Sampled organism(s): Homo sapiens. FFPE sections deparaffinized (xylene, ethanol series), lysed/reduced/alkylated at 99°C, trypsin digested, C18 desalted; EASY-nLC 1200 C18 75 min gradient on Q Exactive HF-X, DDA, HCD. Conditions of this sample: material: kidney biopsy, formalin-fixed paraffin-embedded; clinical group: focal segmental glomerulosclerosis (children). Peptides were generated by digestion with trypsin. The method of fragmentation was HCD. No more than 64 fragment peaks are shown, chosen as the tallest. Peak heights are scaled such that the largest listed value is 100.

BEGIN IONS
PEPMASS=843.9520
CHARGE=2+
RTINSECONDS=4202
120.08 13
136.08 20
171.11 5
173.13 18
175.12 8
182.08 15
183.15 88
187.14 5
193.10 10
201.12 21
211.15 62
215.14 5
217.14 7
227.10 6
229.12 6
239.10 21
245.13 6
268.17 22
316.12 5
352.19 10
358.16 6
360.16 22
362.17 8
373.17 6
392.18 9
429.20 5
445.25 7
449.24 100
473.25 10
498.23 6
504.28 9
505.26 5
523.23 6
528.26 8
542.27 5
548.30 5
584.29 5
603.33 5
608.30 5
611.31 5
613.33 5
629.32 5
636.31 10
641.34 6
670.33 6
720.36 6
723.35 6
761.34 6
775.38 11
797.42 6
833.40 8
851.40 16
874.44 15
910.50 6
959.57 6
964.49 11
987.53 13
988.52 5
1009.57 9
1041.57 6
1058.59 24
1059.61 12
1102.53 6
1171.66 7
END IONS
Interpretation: SLADELALVD[Carbamidomethyl]VLEDK (probable)
Molecular formula: C73H123N17O28 | Mass error: +10.1 ppm | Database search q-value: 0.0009 | Protein: L-lactate dehydrogenase B chain (LDHB, P07195) | Precursor neutral mass: 1685.889 Da
Assignments: 173.13: a2, 201.12: b2, 373.17: y3-H2O, 498.23: b5-H2O, 504.28: y4, 603.33: y5, 611.31: b6-H2O, 629.32: b6, 775.38: y6, 874.44: y7, 987.53: y8, 1041.57: y9-NH3, 1058.59: y9, 1171.66: y10